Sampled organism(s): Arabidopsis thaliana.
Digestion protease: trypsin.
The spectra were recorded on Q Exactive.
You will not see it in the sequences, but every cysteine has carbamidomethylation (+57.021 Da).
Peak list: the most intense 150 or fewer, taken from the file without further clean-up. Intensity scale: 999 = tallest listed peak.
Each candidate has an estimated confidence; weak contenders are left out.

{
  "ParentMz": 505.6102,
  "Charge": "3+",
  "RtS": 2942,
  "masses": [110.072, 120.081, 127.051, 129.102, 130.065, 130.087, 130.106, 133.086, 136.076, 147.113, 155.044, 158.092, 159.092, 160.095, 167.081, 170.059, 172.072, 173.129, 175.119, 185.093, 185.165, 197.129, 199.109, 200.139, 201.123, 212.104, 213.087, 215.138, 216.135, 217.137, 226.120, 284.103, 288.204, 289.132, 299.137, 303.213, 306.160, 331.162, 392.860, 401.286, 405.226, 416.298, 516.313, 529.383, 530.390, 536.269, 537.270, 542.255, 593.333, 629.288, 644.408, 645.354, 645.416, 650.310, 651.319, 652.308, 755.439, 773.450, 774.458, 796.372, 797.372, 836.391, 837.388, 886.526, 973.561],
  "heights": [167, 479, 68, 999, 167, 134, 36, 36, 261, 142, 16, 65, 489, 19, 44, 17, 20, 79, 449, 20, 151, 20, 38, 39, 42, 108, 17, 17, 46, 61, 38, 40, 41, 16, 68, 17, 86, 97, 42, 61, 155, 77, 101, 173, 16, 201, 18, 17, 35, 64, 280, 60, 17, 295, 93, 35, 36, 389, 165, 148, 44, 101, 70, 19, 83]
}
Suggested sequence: SKDPNSLEDLLRK - confident, 99%
Modifications: none
Molecular formula: C64H111N19O23
Precursor error: -0.8 ppm
Order not fixed by the main ion series: S1-K2, P4-N5
Marked peaks: y1-H2O (129.102) | y1-NH3 (130.087) | y1-H2O isotope (130.106) | y1 (147.113) | b2-NH3 (199.109) | y3-NH3++ (200.139) | b2 (216.135) | int. PNS (299.137) | y2 (303.213) | b3 (331.162) | y3 (416.298) | y4 (529.383) | y4 isotope (530.390) | b5 (542.255) | b6 (629.288) | y5 (644.408) | y5 isotope (645.416) | y6-H2O (755.439) | y6 (773.450) | y6 isotope (774.458) | y7 (886.526) | y8 (973.561)